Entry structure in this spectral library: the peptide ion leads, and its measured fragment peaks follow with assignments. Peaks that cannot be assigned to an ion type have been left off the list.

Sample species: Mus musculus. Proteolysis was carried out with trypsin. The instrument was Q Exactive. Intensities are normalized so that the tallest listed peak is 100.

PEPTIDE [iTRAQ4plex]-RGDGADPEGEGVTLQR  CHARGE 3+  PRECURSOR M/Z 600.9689
145.108 | 7.03 [tag ion]; 175.119 | 20.35 [y1]; 187.071 | 5.98 [internal-AD]; 199.108 | 12.70 [internal-PE-CO]; 227.103 | 14.53 [internal-PE]; 237.133 | 13.44 [b3 2+]; 265.643 | 3.94 [b4 2+]; 284.124 | 11.67 [internal-ADP]; 286.151 | 9.28 [y2-NH3]; 301.162 | 8.36 [b5 2+];
303.177 | 7.68 [y2]; 349.670 | 4.15 [b6-H2O 2+]; 358.676 | 100.00 [b6 2+]; 407.202 | 5.49 [b7 2+]; 416.261 | 9.44 [y3]; 473.257 | 10.72 [b3]; 513.254 | 3.88 [b4-NH3]; 517.309 | 27.34 [y4]; 530.279 | 6.54 [b4]; 584.292 | 4.52 [b5-NH3];
616.379 | 7.48 [y5]; 673.399 | 40.62 [y6]; 699.318 | 10.38 [b6-NH3]; 716.344 | 89.31 [b6]; 802.441 | 7.99 [y7]; 859.463 | 44.46 [y8]; 970.497 | 9.30 [y9-H2O]; 988.505 | 15.43 [y9]; 1085.558 | 15.92 [y10]
Est. probability: 0.99

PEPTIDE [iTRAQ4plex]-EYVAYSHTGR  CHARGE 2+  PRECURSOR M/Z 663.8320
110.071 | 41.73 [imm(H)]; 145.108 | 76.75 [tag ion]; 175.119 | 47.99 [y1]; 232.140 | 34.31 [y2]; 246.157 | 65.54 [a1]; 274.152 | 96.50 [b1]; 437.216 | 79.66 [b2]; 508.288 | 19.30 [a3]; 557.278 | 35.86 [y5]; 607.321 | 41.51 [b4];
720.342 | 48.25 [y6]; 791.380 | 100.00 [y7]; 890.451 | 48.85 [y8]; 1053.510 | 84.43 [y9]
Est. probability: 0.99

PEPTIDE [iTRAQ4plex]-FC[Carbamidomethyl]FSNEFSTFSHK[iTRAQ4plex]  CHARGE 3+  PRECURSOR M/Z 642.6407
102.055 | 12.79 [imm(E)]; 110.071 | 13.94 [imm(H)]; 120.081 | 100.00 [imm(F)]; 145.108 | 33.18 [tag ion]; 214.641 | 19.01 [y2 2+]; 258.157 | 14.49 [y3 2+]; 291.215 | 80.22 [y1]; 292.178 | 12.45 [b1]; 428.274 | 48.17 [y2]; 452.209 | 31.67 [b2];
465.201 | 7.81 [internal-EFST]; 515.306 | 49.51 [y3]; 571.283 | 12.79 [a3]; 599.278 | 30.10 [b3]; 662.375 | 23.93 [y4]; 668.299 | 18.12 [b4-H2O]; 686.309 | 19.30 [b4]; 763.423 | 16.32 [y5]; 782.343 | 11.83 [b5-H2O]; 800.353 | 46.04 [b5];
850.455 | 22.46 [y6]; 901.401 | 8.65 [a6]; 929.395 | 51.03 [b6]; 997.523 | 7.15 [y7]
Est. probability: 0.99